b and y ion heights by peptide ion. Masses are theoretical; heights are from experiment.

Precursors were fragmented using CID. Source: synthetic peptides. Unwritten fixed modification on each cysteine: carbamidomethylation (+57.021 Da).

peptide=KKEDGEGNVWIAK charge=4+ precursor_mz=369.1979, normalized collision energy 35
129.102  2% <b(2)^2+>
129.418  2% <b(3)^3+>
147.113  2% <y(1)>
166.121  2% <y(3)^2+>
193.624  1% <b(3)^2+>
218.150  8% <y(2)>
251.137  7% <b(4)^2+>
257.197  1% <b(2)>
259.160  15% <y(4)^2+>
286.803  1% <b(8)^3+>
308.694  4% <y(5)^2+>
331.234  56% <y(3)>
344.169  1% <b(6)^2+>
372.680  1% <b(7)^2+>
381.852  100% <b(10)^3+>
386.240  1% <b(3)>
394.227  1% <y(7)^2+>
419.547  6% <b(11)^3+>
429.701  48% <b(8)^2+>
443.226  2% <b(12)^3+>
458.748  1% <y(8)^2+>
479.235  47% <b(9)^2+>
487.259  1% <y(9)^2+>
501.267  1% <b(4)>
517.313  21% <y(4)>
558.288  1% <b(5)>
572.275  18% <b(10)^2+>
609.293  1% <y(11)^2+>
616.382  1% <y(5)>
628.817  1% <b(11)^2+>
664.336  1% <b(12)^2+>
673.341  1% <y(12)^2+>
687.331  1% <b(6)>
730.425  1% <y(6)>
744.352  1% <b(7)>
787.446  1% <y(7)>
858.395  1% <b(8)>

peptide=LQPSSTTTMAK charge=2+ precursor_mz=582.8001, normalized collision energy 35
218.150  1% <y(2)>
242.150  28% <b(2)>
276.147  1% <y(5)^2+>
326.670  1% <y(6)^2+>
339.203  1% <b(3)>
349.190  1% <y(3)>
370.186  1% <y(7)^2+>
413.702  1% <y(8)^2+>
426.235  1% <b(4)>
450.238  1% <y(4)>
462.229  19% <y(9)^2+>
513.267  1% <b(5)>
526.258  1% <y(10)^2+>
551.286  3% <y(5)>
614.314  1% <b(6)>
652.333  1% <y(6)>
715.362  2% <b(7)>
739.365  1% <y(7)>
816.410  1% <b(8)>
826.398  1% <y(8)>
923.450  100% <y(9)>
947.450  1% <b(9)>
1018.487  2% <b(10)>
1051.509  1% <y(10)>

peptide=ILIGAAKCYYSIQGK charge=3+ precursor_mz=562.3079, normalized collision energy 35
166.600  1% <y(3)^2+>
204.134  1% <y(2)>
223.142  1% <y(4)^2+>
227.175  12% <b(2)>
266.658  1% <y(5)^2+>
332.193  1% <y(3)>
334.229  1% <b(7)^2+>
340.259  2% <b(3)>
348.190  1% <y(6)^2+>
397.281  1% <b(4)>
429.721  1% <y(7)^2+>
445.277  1% <y(4)>
468.318  1% <b(5)>
495.776  2% <b(9)^2+>
509.737  1% <y(8)^2+>
532.309  7% <y(5)>
539.355  1% <b(6)>
573.784  1% <y(9)^2+>
577.307  1% <b(10)^2+>
609.303  2% <y(10)^2+>
620.823  1% <b(11)^2+>
644.821  2% <y(11)^2+>
667.450  1% <b(7)>
673.332  18% <y(12)^2+>
677.365  1% <b(12)^2+>
695.372  4% <y(6)>
729.874  100% <y(13)^2+>
741.395  1% <b(13)^2+>
769.905  1% <b(14)^2+>
786.416  6% <y(14)^2+>
827.481  1% <b(8)>
858.436  1% <y(7)>
990.544  1% <b(9)>
1018.466  1% <y(8)>
1146.561  1% <y(9)>
1153.607  1% <b(10)>
1217.598  1% <y(10)>
1240.639  1% <b(11)>
1288.635  1% <y(11)>

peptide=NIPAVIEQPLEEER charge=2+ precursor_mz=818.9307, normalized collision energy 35
304.162  1% <y(2)>
325.187  1% <b(3)>
396.224  1% <b(4)>
433.204  1% <y(3)>
450.725  1% <y(7)^2+>
495.293  4% <b(5)>
515.246  1% <y(8)^2+>
562.247  1% <y(4)>
571.788  1% <y(9)^2+>
608.377  4% <b(6)>
621.322  1% <y(10)^2+>
656.841  1% <y(11)^2+>
675.331  1% <y(5)>
705.367  100% <y(12)^2+>
737.419  4% <b(7)>
761.909  2% <y(13)^2+>
772.384  12% <y(6)>
865.478  6% <b(8)>
900.442  8% <y(7)>
962.531  1% <b(9)>
1029.485  9% <y(8)>
1075.615  1% <b(10)>
1142.569  12% <y(9)>
1204.657  1% <b(11)>
1241.637  2% <y(10)>
1312.674  1% <y(11)>
1333.700  1% <b(12)>
1409.727  7% <y(12)>
1462.742  1% <b(13)>

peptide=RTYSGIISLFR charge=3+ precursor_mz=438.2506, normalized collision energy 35
161.597  1% <y(2)^2+>
175.119  7% <y(1)>
211.113  1% <b(3)^2+>
218.139  1% <y(3)^2+>
254.629  1% <b(4)^2+>
258.156  1% <b(2)>
261.655  11% <y(4)^2+>
283.140  1% <b(5)^2+>
318.197  83% <y(5)^2+>
322.187  39% <y(2)>
339.682  25% <b(6)^2+>
374.739  4% <y(6)^2+>
396.224  73% <b(7)^2+>
403.250  2% <y(7)^2+>
421.219  3% <b(3)>
435.271  1% <y(3)>
446.766  1% <y(8)^2+>
496.282  12% <b(9)^2+>
508.251  2% <b(4)>
522.303  100% <y(4)>
565.273  33% <b(5)>
569.816  6% <b(10)^2+>
578.822  2% <y(10)^2+>
635.388  36% <y(5)>
678.357  92% <b(6)>
748.472  1% <y(6)>
791.441  10% <b(7)>
805.493  1% <y(7)>
878.473  1% <b(8)>
991.557  1% <b(9)>

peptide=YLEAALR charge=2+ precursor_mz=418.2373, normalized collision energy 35
175.119  2% <y(1)>
277.155  38% <b(2)>
280.164  1% <y(5)^2+>
288.203  3% <y(2)>
336.706  1% <y(6)^2+>
359.240  7% <y(3)>
406.197  9% <b(3)>
430.277  20% <y(4)>
477.234  3% <b(4)>
548.271  1% <b(5)>
559.320  100% <y(5)>
661.356  1% <b(6)>
672.404  5% <y(6)>

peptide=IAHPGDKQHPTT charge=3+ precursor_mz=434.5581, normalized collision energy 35
120.066  1% <y(1)>
161.597  1% <b(3)^2+>
185.128  18% <b(2)>
210.124  1% <b(4)^2+>
221.113  2% <y(2)>
228.116  1% <y(4)^2+>
238.634  1% <b(5)^2+>
292.145  1% <y(5)^2+>
318.166  37% <y(3)>
322.187  37% <b(3)>
356.193  9% <y(6)^2+>
360.195  3% <b(7)^2+>
413.706  3% <y(7)^2+>
424.225  1% <b(8)^2+>
442.217  1% <y(8)^2+>
455.225  1% <y(4)>
476.262  1% <b(5)>
490.743  100% <y(9)^2+>
492.754  97% <b(9)^2+>
541.281  13% <b(10)^2+>
559.273  85% <y(10)^2+>
583.283  15% <y(5)>
591.289  30% <b(6)>
591.804  30% <b(11)^2+>
594.791  53% <y(11)^2+>
711.378  1% <y(6)>
719.383  2% <b(7)>
826.405  1% <y(7)>
847.442  1% <b(8)>
883.427  5% <y(8)>
980.480  5% <y(9)>
984.501  1% <b(9)>

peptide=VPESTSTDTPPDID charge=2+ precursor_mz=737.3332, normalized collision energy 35
247.129  2% <y(2)>
326.171  1% <b(3)>
413.203  1% <b(4)>
459.209  3% <y(4)>
514.251  2% <b(5)>
556.261  100% <y(5)>
601.283  2% <b(6)>
657.309  14% <y(6)>
702.330  4% <b(7)>
772.336  1% <y(7)>
817.357  12% <b(8)>
873.384  2% <y(8)>
918.405  99% <b(9)>
960.416  2% <y(9)>
1015.458  3% <b(10)>
1061.463  1% <y(10)>
1112.511  1% <b(11)>
1148.495  1% <y(11)>
1227.538  17% <b(12)>
1340.622  1% <b(13)>

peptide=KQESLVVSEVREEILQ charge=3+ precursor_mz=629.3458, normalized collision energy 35
237.121  1% <b(4)^2+>
257.161  1% <b(2)>
260.160  6% <y(2)>
293.663  1% <b(5)^2+>
343.198  1% <b(6)^2+>
373.245  3% <y(3)>
386.203  1% <b(3)>
392.732  1% <b(7)^2+>
394.219  1% <y(6)^2+>
436.248  1% <b(8)^2+>
443.753  1% <y(7)^2+>
473.235  1% <b(4)>
500.769  1% <b(9)^2+>
502.287  1% <y(4)>
550.303  1% <b(10)^2+>
551.791  1% <y(9)^2+>
586.320  1% <b(5)>
601.325  1% <y(10)^2+>
631.330  1% <y(5)>
650.859  1% <y(11)^2+>
685.388  1% <b(6)>
692.875  1% <b(12)^2+>
707.401  1% <y(12)^2+>
757.396  19% <b(13)^2+>
784.456  1% <b(7)>
787.431  1% <y(6)>
813.938  51% <b(14)^2+>
815.438  9% <y(14)^2+>
870.481  100% <b(15)^2+>
871.488  18% <b(8)>
879.468  1% <y(15)^2+>
886.499  1% <y(7)>
1000.531  1% <b(9)>
1015.542  1% <y(8)>
1099.599  1% <b(10)>
1102.574  1% <y(9)>
1201.642  1% <y(10)>

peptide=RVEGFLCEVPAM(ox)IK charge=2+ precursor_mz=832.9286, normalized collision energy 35
256.177  1% <b(2)>
260.197  2% <y(2)>
385.219  9% <b(3)>
402.220  1% <y(7)^2+>
407.232  3% <y(3)>
431.716  1% <b(7)^2+>
442.241  1% <b(4)>
478.269  1% <y(4)>
482.236  1% <y(8)^2+>
496.237  2% <b(8)^2+>
545.771  2% <b(9)^2+>
575.322  37% <y(5)>
589.309  4% <b(5)>
594.298  2% <b(10)^2+>
612.312  1% <y(10)^2+>
629.816  3% <b(11)^2+>
640.823  1% <y(11)^2+>
674.391  14% <y(6)>
702.393  8% <b(6)>
703.334  7% <b(12)^2+>
705.344  1% <y(12)^2+>
754.878  1% <y(13)^2+>
759.876  4% <b(13)^2+>
803.433  4% <y(7)>
862.424  5% <b(7)>
963.464  6% <y(8)>
991.467  37% <b(8)>
1076.548  1% <y(9)>
1090.535  100% <b(9)>
1187.588  2% <b(10)>
1223.616  1% <y(10)>
1258.625  9% <b(11)>
1280.638  8% <y(11)>
1405.660  8% <b(12)>
1409.680  1% <y(12)>
1508.749  1% <y(13)>
1518.744  5% <b(13)>

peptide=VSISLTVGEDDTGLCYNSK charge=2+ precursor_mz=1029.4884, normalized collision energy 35
348.188  2% <y(3)>
387.224  1% <b(4)>
500.308  2% <b(5)>
511.251  10% <y(4)>
529.235  5% <y(9)^2+>
601.356  4% <b(6)>
679.780  2% <y(12)^2+>
700.424  2% <b(7)>
729.314  5% <y(13)^2+>
757.445  11% <b(8)>
784.366  2% <y(6)>
836.380  3% <y(15)^2+>
841.387  13% <y(7)>
886.488  7% <b(9)>
936.438  6% <y(17)^2+>
979.954  12% <y(18)^2+>
1001.515  38% <b(10)>
1172.489  22% <y(10)>
1217.590  2% <b(12)>
1274.611  1% <b(13)>
1301.531  17% <y(11)>
1358.553  100% <y(12)>
1387.695  2% <b(14)>
1457.621  26% <y(13)>
1547.726  6% <b(15)>
1558.669  29% <y(14)>
1671.753  6% <y(15)>
1710.789  5% <b(16)>
1758.785  1% <y(16)>
1824.832  9% <b(17)>